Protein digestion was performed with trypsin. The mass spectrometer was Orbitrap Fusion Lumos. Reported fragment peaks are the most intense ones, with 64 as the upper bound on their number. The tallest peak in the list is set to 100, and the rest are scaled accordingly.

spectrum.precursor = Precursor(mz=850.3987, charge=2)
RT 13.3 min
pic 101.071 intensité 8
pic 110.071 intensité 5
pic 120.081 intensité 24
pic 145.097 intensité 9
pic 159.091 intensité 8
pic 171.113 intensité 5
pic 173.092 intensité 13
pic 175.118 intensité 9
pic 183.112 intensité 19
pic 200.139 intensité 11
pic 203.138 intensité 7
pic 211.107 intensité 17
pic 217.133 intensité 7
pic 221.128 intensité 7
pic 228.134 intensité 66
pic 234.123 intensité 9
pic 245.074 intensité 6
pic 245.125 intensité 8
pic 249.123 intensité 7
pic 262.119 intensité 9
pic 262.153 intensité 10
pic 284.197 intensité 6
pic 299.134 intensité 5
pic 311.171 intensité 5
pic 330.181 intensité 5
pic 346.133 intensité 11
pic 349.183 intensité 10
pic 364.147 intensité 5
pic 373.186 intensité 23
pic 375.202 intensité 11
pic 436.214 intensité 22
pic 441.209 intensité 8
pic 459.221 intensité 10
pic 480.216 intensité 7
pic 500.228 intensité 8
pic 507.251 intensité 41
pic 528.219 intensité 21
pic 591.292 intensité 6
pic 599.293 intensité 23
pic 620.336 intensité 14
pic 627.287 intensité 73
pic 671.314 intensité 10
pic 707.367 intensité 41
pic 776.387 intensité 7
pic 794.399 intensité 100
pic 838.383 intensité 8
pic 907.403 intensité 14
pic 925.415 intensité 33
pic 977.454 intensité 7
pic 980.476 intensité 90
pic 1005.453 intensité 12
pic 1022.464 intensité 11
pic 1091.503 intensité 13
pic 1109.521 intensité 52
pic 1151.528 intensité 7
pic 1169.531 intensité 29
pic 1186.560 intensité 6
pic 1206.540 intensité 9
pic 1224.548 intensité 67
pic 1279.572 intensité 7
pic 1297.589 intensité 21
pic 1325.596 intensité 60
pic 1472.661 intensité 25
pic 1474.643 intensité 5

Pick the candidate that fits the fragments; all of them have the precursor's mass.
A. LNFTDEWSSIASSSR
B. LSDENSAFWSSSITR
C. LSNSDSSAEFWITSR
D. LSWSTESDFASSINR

Choice A, LNFTDEWSSIASSSR. Matched b and y fragment ions: 15 for A, 1 for B, 2 for C and 1 for D.

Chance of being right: 0.99
Fragment ions:
- imm(F), 120.08
- imm(W), 159.09
- y1, 175.12
- a2, 200.14
- b2-NH3, 211.11
- internal FT-CO, 221.13
- b2, 228.13
- internal NF-CO, 234.12
- y2-NH3, 245.13
- internal FT, 249.12
- internal NF, 262.12
- y2, 262.15
- y3, 349.18
- internal FTD, 364.15
- b3, 375.20
- y4, 436.21
- b4-NH3, 459.22
- y5, 507.25
- y6, 620.34
- y7, 707.37
- y8-H2O, 776.39
- y8, 794.40
- y9, 980.48
- y10-H2O, 1091.50
- y10, 1109.52
- y11-H2O, 1206.54
- y11, 1224.55
- y12, 1325.60
- y13, 1472.66